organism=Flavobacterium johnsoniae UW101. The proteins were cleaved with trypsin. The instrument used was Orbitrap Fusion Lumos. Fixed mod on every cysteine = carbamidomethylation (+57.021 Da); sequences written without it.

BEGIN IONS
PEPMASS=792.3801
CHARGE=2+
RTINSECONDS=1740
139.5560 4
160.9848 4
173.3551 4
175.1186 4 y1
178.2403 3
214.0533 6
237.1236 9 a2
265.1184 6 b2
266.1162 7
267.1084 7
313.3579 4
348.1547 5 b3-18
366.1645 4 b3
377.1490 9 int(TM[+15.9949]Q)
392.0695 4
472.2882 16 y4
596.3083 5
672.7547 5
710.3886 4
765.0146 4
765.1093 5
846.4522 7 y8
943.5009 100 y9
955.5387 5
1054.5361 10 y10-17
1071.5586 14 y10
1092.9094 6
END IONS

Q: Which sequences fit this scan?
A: TYTM[+15.9949]QPGGPYPSLR
Estimated confidence: 99%